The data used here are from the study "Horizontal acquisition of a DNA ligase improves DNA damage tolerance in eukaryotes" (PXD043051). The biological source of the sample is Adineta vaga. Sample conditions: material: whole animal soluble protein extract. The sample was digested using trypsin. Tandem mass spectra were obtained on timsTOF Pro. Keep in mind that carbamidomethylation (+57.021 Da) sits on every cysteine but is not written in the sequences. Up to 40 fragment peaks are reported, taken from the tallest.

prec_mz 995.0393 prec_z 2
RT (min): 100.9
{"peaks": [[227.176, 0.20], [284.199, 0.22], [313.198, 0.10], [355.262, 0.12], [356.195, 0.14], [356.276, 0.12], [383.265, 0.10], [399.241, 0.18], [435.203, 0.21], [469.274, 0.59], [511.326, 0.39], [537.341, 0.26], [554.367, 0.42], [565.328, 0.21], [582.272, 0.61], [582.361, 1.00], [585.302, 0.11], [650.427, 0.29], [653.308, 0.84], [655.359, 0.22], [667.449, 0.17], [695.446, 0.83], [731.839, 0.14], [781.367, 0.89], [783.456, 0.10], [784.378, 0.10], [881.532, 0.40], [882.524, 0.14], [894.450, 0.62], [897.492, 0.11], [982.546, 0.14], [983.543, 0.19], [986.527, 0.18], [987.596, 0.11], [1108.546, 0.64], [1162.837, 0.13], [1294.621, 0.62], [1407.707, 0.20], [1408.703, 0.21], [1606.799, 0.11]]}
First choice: LLGVQALWDVLQAFQCK
Confidence: very strong, 99%
Elemental formula: C92H145N23O24S; Mass error: +4.4 ppm; Matched intensity: 73%; Protein match: Uncharacterized protein (BJG266_LOCUS32257, A0A815DSF9); Location: 1574-1590; Precursor neutral mass: 1988.064 Da
Interpreted peaks:
227.18  b2
284.20  b3
356.20  internal GVQA
383.27  b4
435.20  y3
511.33  b5
554.37  a6
582.27  y4
582.36  b6
653.31  y5
667.45  a7
695.45  b7
781.37  y6
881.53  b8
894.45  y7
986.53  parent-NH3²⁺
1108.55  y9
1294.62  y10
1407.71  y11
1408.70  y11 M+1
1606.80  y13